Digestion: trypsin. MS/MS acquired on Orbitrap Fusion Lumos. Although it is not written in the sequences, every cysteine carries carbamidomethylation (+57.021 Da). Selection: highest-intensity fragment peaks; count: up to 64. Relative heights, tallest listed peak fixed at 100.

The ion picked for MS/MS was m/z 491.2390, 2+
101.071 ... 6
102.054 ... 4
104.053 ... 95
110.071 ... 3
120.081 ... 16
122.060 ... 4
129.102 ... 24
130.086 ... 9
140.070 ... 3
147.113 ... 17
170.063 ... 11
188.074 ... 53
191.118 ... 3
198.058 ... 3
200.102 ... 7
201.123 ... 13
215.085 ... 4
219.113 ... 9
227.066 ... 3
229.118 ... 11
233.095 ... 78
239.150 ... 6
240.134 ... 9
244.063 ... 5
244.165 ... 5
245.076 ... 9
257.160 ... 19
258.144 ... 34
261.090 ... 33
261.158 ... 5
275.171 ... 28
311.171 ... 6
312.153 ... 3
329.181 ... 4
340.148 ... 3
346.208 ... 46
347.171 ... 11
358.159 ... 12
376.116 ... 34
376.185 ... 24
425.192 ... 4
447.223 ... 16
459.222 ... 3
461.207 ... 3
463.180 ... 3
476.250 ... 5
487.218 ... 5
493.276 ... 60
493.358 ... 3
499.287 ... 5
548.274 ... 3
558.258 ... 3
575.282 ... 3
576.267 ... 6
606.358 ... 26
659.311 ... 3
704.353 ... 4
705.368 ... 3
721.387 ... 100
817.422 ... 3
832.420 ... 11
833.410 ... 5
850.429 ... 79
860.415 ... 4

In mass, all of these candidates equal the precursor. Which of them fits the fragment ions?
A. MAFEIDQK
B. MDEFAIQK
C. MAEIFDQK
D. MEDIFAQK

Result: D, MEDIFAQK. Count of matched b and y ions: 3 for A, 5 for B, 3 for C and 9 for D.

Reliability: very strong, 99%
Fragment matches:
ion	m/z
imm(Q)	101.071
imm(E)	102.054
imm(M)	104.053
imm(F)	120.081
y1-H2O	129.102
y1-NH3	130.086
y1	147.113
internal FA-CO	191.118
internal AQ	200.102
internal DI-CO	201.123
internal FA	219.113
internal ED-H2O	227.066
internal DI	229.118
a2	233.095
internal ED	245.076
y2-H2O	257.160
y2-NH3	258.144
b2	261.090
internal IF	261.158
y2	275.171
y3-NH3	329.181
internal EDI-H2O	340.148
y3	346.208
internal FAQ	347.171
internal EDI	358.159
b3	376.116
internal DIF	376.185
internal DIFA	447.223
y4-NH3	476.250
y4	493.276
y5	606.358
y6	721.387
y7-H2O	832.420
y7-NH3	833.410
y7	850.429